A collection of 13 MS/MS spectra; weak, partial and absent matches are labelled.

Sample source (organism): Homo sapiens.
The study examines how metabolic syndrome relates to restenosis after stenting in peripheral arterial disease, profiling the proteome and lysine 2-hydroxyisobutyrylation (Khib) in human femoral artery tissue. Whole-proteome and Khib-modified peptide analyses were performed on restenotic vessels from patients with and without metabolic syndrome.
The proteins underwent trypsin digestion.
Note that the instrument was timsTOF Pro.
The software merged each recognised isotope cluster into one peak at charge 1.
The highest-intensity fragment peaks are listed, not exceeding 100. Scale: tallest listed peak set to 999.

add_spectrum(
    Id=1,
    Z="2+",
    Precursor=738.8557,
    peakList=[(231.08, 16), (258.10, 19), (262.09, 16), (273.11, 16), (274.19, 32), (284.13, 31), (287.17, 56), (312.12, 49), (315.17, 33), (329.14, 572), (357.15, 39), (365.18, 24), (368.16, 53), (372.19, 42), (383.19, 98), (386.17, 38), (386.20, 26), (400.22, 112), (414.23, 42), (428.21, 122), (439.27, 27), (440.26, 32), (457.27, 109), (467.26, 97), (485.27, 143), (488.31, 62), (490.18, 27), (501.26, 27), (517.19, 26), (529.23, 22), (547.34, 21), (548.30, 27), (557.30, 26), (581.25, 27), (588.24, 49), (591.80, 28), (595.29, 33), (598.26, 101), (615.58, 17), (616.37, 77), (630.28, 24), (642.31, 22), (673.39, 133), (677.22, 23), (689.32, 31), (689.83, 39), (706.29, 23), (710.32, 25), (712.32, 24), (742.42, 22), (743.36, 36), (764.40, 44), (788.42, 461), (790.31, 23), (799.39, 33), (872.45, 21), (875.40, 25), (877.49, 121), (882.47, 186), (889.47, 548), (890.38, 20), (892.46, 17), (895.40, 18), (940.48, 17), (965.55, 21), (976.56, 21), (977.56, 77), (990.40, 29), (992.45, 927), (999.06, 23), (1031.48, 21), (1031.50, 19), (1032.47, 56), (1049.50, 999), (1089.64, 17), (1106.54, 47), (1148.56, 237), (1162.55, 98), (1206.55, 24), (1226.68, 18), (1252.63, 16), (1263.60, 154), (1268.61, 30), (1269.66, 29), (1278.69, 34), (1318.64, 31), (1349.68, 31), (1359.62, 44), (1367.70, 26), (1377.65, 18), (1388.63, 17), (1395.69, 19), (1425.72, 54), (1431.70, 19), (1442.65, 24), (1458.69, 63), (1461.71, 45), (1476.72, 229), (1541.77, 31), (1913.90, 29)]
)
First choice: ASGVGLPGGADYQER
Est. probability: 0.99
Mass error: -2.5 ppm
Bond coverage: 7 of 14
Labelled peaks: b_4 at 315.17 | b_5 at 372.19 | b_6-H2O at 467.26 | b_6 at 485.27 | y_4 at 595.29 | y_5 at 710.32 | y_8 at 895.40 | y_9 at 992.45 | y_11 at 1162.55 | y_13 at 1318.64 | y_14-NH3 at 1388.63 | prec at 1476.72

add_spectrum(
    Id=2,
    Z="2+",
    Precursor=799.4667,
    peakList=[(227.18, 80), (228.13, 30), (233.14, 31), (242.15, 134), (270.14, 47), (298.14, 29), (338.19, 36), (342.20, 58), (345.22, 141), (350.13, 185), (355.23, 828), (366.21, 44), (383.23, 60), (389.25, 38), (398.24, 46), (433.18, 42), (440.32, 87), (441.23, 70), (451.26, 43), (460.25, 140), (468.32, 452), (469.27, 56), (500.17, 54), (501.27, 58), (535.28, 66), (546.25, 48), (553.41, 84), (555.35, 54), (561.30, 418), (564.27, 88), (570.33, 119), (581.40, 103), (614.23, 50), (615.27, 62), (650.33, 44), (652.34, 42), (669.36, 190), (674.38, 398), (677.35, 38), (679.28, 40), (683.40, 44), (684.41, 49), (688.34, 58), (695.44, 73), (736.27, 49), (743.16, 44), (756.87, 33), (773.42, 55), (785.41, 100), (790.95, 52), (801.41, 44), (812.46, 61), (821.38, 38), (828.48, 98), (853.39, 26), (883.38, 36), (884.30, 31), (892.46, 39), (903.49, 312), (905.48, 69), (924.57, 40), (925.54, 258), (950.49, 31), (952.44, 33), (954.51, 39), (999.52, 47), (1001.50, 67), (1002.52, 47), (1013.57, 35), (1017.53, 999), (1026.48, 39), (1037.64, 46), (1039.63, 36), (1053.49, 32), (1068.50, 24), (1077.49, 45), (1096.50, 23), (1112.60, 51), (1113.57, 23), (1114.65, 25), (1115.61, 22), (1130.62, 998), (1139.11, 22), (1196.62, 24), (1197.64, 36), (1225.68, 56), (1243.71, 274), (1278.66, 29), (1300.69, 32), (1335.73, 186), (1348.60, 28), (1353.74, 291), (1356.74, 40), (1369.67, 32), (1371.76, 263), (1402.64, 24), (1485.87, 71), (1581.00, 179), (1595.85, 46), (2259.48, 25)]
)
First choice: ILQILNTQITDIGR
Est. probability: 0.99
Mass error: -0.7 ppm
Bond coverage: 9 of 13
Labelled peaks: b_2 at 227.18 | internal-LN at 228.13 | y_3 at 345.22 | b_3 at 355.23 | a_4 at 440.32 | y_4 at 460.25 | b_4 at 468.32 | a_5 at 553.41 | y_5 at 561.30 | b_5 at 581.40 | y_6 at 674.38 | b_6 at 695.44 | y_7-NH3 at 785.41 | prec-NH3++ at 790.95 | y_8 at 903.49 | y_9-H2O at 999.52 | y_9 at 1017.53 | b_9 at 1037.64 | y_10-H2O at 1112.60 | y_10-NH3 at 1113.57 | y_10 at 1130.62 | y_11-H2O at 1225.68 | y_11 at 1243.71 | y_12-H2O at 1353.74 | y_12 at 1371.76

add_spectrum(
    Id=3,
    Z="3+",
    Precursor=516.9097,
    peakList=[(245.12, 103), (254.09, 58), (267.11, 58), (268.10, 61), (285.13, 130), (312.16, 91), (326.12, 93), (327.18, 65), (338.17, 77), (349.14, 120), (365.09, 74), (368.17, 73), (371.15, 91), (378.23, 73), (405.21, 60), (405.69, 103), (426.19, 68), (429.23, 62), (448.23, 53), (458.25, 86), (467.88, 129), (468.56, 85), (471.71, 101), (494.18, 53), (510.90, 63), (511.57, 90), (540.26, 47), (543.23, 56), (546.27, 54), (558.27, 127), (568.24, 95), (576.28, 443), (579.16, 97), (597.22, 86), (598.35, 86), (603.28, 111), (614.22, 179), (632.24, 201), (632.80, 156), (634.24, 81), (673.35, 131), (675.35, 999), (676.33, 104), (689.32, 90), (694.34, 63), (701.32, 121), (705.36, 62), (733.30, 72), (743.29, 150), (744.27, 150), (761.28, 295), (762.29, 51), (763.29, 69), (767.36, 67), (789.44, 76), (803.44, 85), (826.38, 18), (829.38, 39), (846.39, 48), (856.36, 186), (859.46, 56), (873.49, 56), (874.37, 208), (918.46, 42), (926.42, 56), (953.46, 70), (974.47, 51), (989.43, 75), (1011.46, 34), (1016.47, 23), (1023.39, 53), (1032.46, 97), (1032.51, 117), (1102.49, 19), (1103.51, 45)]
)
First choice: FHTMDELVEHYK
Est. probability: 0.99
Mass error: -0.4 ppm
Bond coverage: 8 of 11
Labelled peaks: internal-EH at 267.11 | b_2 at 285.13 | y_5++ at 338.17 | b_3-H2O at 368.17 | prec-H2O+++ at 510.90 | y_4-H2O at 558.27 | y_4 at 576.28 | b_5 at 632.24 | y_10++ at 632.80 | y_5 at 675.35 | y_11++ at 701.32 | b_6-H2O at 743.29 | b_6 at 761.28 | b_7-H2O at 856.36 | b_7 at 874.37 | y_8 at 1032.51 | b_9 at 1102.49

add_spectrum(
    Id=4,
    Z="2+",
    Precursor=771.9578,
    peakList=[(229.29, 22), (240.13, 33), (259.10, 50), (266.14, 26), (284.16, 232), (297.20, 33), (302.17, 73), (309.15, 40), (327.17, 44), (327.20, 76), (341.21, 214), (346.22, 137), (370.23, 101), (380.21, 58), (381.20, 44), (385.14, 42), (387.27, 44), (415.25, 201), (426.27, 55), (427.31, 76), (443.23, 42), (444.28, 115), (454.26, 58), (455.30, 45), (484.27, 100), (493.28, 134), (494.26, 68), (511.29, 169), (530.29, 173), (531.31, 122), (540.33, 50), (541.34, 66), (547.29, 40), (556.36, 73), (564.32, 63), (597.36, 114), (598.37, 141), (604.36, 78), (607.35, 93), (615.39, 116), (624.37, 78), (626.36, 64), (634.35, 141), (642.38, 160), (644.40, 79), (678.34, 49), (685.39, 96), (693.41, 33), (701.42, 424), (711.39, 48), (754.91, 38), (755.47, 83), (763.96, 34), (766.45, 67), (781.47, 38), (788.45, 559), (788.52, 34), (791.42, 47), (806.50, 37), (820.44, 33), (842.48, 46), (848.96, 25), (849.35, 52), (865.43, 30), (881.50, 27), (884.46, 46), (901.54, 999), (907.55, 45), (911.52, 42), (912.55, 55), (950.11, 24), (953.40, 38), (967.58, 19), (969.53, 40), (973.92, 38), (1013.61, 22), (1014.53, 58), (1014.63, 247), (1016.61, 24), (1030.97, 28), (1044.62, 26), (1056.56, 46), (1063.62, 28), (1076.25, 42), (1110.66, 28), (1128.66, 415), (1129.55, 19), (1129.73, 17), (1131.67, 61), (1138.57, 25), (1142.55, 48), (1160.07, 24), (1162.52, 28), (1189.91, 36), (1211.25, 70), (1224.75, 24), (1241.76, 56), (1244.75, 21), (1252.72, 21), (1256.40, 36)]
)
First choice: STLLNILSGLSVPTK
Est. probability: 0.99
Mass error: -1.2 ppm
Bond coverage: 9 of 14
Labelled peaks: b_3-H2O at 284.16 | b_3 at 302.17 | b_4 at 415.25 | y_4-H2O at 426.27 | y_4 at 444.28 | b_5-H2O at 511.29 | y_5 at 531.31 | b_6-H2O at 624.37 | b_6 at 642.38 | y_6 at 644.40 | y_7 at 701.42 | b_7 at 755.47 | y_8 at 788.45 | b_9-H2O at 881.50 | y_9 at 901.54 | y_10 at 1014.63 | y_11-H2O at 1110.66 | y_11 at 1128.66 | y_12 at 1241.76

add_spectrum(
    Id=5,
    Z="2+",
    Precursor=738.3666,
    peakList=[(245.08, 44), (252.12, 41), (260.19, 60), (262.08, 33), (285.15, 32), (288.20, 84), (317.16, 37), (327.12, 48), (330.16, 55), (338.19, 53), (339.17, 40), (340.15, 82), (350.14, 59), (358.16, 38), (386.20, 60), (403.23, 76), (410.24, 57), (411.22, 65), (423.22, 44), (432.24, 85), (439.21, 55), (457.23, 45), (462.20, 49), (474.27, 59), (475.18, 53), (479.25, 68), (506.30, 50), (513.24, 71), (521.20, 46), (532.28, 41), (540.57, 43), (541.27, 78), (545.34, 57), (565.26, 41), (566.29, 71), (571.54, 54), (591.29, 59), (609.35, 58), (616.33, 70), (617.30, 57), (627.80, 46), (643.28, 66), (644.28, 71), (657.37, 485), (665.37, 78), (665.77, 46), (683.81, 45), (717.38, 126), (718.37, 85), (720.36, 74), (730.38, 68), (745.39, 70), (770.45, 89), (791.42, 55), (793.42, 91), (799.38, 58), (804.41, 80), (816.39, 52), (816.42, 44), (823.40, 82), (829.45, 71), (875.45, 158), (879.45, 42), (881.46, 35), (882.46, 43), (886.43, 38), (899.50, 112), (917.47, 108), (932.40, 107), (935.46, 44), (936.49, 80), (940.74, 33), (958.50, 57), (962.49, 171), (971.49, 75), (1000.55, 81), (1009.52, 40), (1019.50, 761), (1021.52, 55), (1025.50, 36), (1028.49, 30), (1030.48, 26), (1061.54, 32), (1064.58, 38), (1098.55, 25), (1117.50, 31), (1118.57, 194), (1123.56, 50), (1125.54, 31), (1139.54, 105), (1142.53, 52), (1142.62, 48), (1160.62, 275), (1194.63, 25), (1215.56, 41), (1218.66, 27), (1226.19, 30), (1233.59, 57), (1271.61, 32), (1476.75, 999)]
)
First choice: EDLVGSASGDLDLGK
Est. probability: 0.99
Mass error: +2.4 ppm
Bond coverage: 10 of 14
Labelled peaks: b_2 at 245.08 | a_3 at 330.16 | b_3-H2O at 340.15 | b_3 at 358.16 | y_4 at 432.24 | b_4-H2O at 439.21 | b_4 at 457.23 | y_5 at 545.34 | y_13++ at 616.33 | y_7 at 717.38 | y_8 at 804.41 | b_9 at 816.39 | y_9 at 875.45 | y_10 at 962.49 | y_11 at 1019.50 | y_12 at 1118.57

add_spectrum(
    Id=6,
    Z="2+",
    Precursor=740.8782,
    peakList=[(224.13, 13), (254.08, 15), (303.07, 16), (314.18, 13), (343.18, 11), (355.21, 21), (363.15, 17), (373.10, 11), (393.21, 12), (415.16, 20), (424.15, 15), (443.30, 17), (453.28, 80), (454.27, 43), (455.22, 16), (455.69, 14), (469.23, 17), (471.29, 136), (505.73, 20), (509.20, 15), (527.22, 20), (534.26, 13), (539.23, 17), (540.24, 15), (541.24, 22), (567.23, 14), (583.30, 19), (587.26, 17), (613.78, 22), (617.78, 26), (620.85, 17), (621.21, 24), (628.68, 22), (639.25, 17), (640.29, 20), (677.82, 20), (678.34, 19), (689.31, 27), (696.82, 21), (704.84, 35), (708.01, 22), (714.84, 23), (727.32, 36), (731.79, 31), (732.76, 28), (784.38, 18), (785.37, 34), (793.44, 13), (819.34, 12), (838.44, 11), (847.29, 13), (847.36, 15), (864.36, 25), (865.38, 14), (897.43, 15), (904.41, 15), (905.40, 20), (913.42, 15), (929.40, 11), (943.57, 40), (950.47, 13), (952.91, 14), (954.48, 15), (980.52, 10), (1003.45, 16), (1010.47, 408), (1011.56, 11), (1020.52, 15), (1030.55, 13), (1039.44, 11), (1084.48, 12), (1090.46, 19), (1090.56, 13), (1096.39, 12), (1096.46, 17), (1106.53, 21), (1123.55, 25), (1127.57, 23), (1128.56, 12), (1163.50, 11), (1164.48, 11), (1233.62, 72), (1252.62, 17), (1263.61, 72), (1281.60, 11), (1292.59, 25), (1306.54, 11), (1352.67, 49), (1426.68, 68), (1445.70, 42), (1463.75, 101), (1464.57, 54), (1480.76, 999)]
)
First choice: KTQIPENWEHAK
Est. probability: 0.99
Mass error: -3.5 ppm
Bond coverage: 7 of 11
Labelled peaks: y_3 at 355.21 | a_4 at 443.30 | b_4-H2O at 453.28 | b_4-NH3 at 454.27 | b_4 at 471.29 | y_8++ at 505.73 | internal-PENW at 527.22 | internal-NWEH at 567.23 | y_10-NH3++ at 617.78 | y_6 at 784.38 | y_7 at 913.42 | y_8 at 1010.47 | y_9-NH3 at 1106.53 | y_9 at 1123.55 | y_10-H2O at 1233.62 | b_10 at 1263.61 | y_11 at 1352.67 | prec at 1480.76

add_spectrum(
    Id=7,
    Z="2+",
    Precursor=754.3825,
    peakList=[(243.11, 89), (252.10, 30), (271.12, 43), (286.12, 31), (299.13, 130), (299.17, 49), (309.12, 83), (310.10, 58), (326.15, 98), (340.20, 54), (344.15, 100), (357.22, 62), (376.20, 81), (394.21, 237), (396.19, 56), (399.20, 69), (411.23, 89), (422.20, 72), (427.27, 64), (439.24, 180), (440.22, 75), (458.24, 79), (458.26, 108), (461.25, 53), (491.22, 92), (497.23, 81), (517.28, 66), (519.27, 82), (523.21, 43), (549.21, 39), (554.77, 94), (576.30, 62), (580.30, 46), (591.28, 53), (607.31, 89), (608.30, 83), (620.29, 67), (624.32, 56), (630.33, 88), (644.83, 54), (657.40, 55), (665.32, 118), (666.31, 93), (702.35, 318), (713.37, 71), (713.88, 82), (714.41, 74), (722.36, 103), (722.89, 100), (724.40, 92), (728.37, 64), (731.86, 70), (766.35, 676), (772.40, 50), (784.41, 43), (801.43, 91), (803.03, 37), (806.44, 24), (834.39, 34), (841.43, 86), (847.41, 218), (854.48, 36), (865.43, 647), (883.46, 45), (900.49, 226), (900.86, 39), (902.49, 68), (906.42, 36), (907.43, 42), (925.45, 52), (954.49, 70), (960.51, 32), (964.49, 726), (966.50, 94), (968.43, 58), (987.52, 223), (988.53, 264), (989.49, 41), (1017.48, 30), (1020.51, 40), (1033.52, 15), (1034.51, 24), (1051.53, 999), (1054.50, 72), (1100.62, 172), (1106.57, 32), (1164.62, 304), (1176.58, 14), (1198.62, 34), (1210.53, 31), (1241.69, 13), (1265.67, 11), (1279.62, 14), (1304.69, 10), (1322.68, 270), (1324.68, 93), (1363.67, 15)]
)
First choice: GQGTLSVVTM(ox)YHAK
Est. probability: 0.99
Mass error: +0.3 ppm
Bond coverage: 8 of 13
Labelled peaks: b_3 at 243.11 | b_4-H2O at 326.15 | b_4 at 344.15 | b_5-H2O at 439.24 | b_5-NH3 at 440.22 | internal-TM(ox)YH at 549.21 | y_11-H2O++ at 624.32 | y_5 at 665.32 | b_8-H2O at 724.40 | y_6 at 766.35 | y_7-CH4SO at 801.43 | y_7-H2O at 847.41 | y_7 at 865.43 | y_8-CH4SO at 900.49 | y_8 at 964.49 | y_9-CH4SO at 987.52 | y_9-CH4SO 13C at 988.53 | y_9-H2O at 1033.52 | y_9-NH3 at 1034.51 | y_9 at 1051.53 | y_10-CH4SO at 1100.62 | y_10 at 1164.62 | y_11 at 1265.67 | y_12-H2O at 1304.69 | y_12 at 1322.68

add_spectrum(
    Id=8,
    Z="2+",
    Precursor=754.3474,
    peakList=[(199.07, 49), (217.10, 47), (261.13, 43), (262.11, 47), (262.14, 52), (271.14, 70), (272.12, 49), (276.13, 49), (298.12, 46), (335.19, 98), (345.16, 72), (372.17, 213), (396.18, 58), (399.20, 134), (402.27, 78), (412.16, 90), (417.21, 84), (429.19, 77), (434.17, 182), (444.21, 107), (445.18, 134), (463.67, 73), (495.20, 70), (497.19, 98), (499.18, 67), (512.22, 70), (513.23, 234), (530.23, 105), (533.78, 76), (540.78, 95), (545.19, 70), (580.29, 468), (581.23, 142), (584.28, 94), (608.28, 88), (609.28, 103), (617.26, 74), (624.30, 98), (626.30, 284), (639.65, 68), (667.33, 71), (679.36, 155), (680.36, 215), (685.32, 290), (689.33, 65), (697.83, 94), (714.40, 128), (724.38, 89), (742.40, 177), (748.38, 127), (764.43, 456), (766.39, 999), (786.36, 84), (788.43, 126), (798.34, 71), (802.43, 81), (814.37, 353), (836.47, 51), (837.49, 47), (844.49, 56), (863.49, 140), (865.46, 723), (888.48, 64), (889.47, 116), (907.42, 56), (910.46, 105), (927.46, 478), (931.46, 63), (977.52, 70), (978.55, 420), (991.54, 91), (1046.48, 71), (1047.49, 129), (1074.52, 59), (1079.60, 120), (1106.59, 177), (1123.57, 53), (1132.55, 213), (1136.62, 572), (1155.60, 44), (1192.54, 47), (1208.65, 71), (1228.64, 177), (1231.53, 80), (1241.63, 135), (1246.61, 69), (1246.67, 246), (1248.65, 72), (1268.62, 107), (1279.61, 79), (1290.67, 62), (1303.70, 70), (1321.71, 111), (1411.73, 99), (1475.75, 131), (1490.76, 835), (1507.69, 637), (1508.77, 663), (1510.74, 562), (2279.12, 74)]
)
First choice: DNFGFIETANHDK
Est. probability: 0.90
Mass error: +4.2 ppm
Bond coverage: 6 of 12
Labelled peaks: y_2 at 262.14 | y_3 at 399.20 | b_4 at 434.17 | b_5 at 581.23 | y_6 at 685.32 | y_7 at 814.37 | y_9 at 1074.52

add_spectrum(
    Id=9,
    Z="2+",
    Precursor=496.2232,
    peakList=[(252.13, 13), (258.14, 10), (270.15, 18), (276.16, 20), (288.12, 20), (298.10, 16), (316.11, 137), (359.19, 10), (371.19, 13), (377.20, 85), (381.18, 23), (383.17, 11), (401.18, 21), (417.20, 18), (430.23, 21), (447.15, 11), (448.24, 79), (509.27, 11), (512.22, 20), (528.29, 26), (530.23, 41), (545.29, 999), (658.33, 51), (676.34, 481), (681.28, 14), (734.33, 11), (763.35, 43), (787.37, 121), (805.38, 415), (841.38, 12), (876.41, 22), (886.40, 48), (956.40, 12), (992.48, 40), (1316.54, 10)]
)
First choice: DAEMPATEK
Est. probability: 0.99
Mass error: -1.0 ppm
Bond coverage: 7 of 8
Labelled peaks: internal-PAT-H2O at 252.13 | y_2-H2O at 258.14 | internal-PAT at 270.15 | y_2 at 276.16 | a_3 at 288.12 | b_3-H2O at 298.10 | b_3 at 316.11 | y_3-H2O at 359.19 | y_3 at 377.20 | internal-MPAT at 401.18 | y_4-H2O at 430.23 | b_4 at 447.15 | y_4 at 448.24 | y_5 at 545.29 | y_6-H2O at 658.33 | y_6 at 676.34 | y_7-H2O at 787.37 | y_7 at 805.38 | y_8 at 876.41

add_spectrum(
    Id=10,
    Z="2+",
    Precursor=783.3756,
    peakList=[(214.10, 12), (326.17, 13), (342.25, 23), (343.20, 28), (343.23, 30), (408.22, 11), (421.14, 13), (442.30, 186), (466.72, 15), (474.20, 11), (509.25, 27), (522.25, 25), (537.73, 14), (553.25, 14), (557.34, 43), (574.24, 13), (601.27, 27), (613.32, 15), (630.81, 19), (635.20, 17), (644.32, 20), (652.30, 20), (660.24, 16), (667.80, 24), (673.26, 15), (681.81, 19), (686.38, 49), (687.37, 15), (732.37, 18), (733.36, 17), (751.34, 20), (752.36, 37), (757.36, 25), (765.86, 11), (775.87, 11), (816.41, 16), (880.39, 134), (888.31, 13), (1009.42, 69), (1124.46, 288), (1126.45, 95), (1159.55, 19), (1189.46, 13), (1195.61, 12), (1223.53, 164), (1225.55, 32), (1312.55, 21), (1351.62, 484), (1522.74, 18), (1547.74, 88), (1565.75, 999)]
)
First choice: TLKVDEETENTMR
Est. probability: 0.99
Mass error: -2.3 ppm
Bond coverage: 7 of 12
Labelled peaks: internal-KVD at 343.20 | b_3 at 343.23 | b_7++ at 408.22 | b_4 at 442.30 | b_5 at 557.34 | y_11-NH3++ at 667.80 | b_6 at 686.38 | y_6 at 751.34 | y_7 at 880.39 | y_8 at 1009.42 | y_9 at 1124.46 | b_10 at 1159.55 | y_10 at 1223.53 | y_11 at 1351.62 | prec at 1565.75

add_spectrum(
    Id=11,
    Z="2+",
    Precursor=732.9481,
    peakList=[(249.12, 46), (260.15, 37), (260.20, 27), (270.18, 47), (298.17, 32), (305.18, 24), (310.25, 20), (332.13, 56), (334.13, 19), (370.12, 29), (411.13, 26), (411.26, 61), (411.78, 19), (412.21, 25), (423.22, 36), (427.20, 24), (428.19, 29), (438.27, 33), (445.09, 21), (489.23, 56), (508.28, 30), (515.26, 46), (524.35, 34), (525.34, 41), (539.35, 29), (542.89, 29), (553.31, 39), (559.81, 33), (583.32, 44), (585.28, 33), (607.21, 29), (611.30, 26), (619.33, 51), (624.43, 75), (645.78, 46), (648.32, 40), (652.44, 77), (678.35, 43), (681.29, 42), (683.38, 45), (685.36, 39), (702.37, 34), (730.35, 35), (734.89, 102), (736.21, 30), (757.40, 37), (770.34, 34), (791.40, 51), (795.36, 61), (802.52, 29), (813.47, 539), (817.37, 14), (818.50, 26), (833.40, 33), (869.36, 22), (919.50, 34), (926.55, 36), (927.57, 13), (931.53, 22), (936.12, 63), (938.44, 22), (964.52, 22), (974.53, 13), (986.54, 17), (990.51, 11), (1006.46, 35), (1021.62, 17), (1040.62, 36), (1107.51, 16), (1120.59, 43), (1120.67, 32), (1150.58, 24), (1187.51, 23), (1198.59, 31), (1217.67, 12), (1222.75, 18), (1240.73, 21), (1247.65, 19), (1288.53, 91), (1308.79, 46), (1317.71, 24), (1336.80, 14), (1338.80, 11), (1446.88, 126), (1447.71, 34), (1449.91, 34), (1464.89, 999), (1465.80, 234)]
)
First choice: KPSLLIPQGSVVAR
Est. probability: 0.90
Mass error: -0.5 ppm
Bond coverage: 5 of 13
Labelled peaks: b_5 at 539.35 | b_6 at 652.44 | y_8 at 813.47 | y_9 at 926.55 | b_10 at 1021.62 | b_11 at 1120.67 | y_13 at 1336.80 | prec at 1464.89

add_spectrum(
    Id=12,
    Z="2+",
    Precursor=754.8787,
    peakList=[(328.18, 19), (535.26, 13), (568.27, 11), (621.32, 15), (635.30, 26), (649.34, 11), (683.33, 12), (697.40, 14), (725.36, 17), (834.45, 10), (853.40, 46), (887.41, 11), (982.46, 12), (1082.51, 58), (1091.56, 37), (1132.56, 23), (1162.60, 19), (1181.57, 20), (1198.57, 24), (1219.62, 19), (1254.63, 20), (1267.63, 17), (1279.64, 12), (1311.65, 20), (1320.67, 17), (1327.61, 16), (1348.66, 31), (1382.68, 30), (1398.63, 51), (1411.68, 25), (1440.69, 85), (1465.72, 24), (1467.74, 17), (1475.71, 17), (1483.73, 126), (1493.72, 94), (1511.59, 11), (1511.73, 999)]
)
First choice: DLVVTQC(cam)GNAIYR
Est. probability: 0.90
Mass error: -1.6 ppm
Bond coverage: 3 of 12
Labelled peaks: b_3 at 328.18 | y_7 at 853.40 | y_9 at 1082.51 | y_10 at 1181.57

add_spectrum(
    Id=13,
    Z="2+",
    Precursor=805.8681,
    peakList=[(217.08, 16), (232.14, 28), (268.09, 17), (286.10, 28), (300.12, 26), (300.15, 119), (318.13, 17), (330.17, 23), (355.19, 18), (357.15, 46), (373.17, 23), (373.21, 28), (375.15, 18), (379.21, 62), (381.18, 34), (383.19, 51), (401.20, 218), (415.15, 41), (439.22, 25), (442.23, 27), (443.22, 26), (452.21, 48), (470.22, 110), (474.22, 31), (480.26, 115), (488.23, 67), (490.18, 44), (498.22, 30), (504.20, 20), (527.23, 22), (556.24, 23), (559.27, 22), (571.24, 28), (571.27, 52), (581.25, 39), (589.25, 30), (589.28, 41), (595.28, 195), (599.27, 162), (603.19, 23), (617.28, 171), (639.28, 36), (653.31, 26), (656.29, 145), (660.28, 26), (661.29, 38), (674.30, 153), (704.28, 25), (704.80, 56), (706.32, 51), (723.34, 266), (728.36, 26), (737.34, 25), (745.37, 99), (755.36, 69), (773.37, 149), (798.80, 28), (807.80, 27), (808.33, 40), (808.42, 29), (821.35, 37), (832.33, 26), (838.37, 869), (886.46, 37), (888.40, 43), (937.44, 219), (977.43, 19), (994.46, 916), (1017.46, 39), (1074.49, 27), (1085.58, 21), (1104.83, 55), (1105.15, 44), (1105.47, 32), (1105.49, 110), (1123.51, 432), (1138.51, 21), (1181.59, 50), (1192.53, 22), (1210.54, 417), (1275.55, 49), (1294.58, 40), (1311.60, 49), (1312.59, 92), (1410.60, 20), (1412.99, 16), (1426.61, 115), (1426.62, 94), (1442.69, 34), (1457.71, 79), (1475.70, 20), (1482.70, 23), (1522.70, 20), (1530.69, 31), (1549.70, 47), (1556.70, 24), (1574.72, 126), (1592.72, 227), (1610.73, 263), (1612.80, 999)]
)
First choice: AIDTSGM(ox)EEQEKEK
Est. probability: 0.75
Next best: AIDTSGEM(ox)EQEKEK (prob. 0.10)
The peaks leave doubt about the order of one residue pair.
Labelled peaks (top candidate): b_3 at 300.15 | internal-IDT at 330.17 | b_4-H2O at 383.19 | b_4 at 401.20 | b_5-H2O at 470.22 | b_5 at 488.23 | y_11++ at 656.29 | y_12-H2O++ at 704.80 | y_6-NH3 at 773.37 | b_8 at 821.35 | y_9-H2O at 1105.47 | y_9 at 1123.51 | y_10-H2O at 1192.53 | y_10 at 1210.54 | y_11 at 1311.60 | y_12 at 1426.61 | y_13-CH4SO at 1475.70 | prec at 1610.73